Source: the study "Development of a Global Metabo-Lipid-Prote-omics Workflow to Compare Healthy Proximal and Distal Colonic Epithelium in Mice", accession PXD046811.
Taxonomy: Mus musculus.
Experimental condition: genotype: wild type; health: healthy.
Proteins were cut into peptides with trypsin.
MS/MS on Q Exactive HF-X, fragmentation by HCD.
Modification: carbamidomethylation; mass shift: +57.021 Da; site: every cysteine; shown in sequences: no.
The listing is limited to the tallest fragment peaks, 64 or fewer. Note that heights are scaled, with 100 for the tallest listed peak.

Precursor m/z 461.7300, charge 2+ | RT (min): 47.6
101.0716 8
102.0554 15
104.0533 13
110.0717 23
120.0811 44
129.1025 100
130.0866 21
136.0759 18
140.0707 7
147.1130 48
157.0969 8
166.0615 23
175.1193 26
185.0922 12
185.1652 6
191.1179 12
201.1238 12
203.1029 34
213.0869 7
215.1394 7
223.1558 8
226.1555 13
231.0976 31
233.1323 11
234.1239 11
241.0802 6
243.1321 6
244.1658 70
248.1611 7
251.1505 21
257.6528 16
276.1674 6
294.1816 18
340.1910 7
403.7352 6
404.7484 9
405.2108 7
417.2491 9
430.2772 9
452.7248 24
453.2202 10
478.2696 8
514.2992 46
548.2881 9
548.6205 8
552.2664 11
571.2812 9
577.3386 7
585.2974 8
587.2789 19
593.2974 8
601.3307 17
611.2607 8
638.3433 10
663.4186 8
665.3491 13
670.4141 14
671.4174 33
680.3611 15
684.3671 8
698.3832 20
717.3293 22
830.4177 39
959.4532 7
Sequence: QELEEFK (90%)
Modified residues: none | Precursor error: +1.2 ppm | Bonds covered: 4 of 6 | Protein match: Protein PET100 homolog, mitochondrial (Pet100, P0DJE0) | Residues: 51-57 | Protein's organism: Mus musculus | Precursor neutral mass: 921.445 Da | Order not shown by the fragments: Q1-E2
Peak annotations:
a1: 101.07
immonium E: 102.06
immonium F: 120.08
y1-18: 129.10
y1-17: 130.09
y1: 147.11
b2-17: 241.08
y2: 294.18
y3-18: 405.21
p-18^2: 452.72
p-17^2: 453.22
y4: 552.27
b5-18: 611.26
y5: 665.35
Likely co-fragmented peptide: VNNKDLPSPIER (3+, m/z 461.25): y1 175.12, y3 417.25, y4 514.30, b5 571.28, y5 601.33, b6 684.37, y6 698.38